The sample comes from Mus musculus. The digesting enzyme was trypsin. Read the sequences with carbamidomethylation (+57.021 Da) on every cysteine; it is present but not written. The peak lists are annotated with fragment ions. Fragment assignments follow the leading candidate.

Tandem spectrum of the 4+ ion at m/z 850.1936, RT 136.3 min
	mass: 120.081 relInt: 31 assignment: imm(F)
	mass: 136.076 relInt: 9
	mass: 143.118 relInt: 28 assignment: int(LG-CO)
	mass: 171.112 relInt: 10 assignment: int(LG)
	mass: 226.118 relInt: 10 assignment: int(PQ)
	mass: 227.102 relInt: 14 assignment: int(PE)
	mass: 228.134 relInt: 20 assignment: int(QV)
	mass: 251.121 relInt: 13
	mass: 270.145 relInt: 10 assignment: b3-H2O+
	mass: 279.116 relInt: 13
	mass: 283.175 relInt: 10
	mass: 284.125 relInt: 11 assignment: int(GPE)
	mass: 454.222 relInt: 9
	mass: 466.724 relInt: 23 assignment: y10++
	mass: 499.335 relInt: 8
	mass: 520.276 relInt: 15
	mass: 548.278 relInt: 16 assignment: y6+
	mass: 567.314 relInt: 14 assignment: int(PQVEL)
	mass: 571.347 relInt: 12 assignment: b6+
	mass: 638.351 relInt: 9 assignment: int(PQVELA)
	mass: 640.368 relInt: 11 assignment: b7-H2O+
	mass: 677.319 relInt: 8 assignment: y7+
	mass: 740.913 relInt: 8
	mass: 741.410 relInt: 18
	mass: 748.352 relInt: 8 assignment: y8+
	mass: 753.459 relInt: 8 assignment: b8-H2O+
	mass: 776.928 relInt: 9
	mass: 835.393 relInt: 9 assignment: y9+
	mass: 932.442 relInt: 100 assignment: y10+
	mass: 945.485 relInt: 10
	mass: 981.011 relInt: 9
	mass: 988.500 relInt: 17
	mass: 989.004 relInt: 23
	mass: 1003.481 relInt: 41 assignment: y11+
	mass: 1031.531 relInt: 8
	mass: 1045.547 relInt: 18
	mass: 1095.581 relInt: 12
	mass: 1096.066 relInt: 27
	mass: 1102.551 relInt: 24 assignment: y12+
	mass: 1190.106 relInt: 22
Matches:
1) VSTLGISLPQVELASFGEAGPEIVAPSAEGTAGSR - 0.60
Measured neutral mass: 3396.745 Da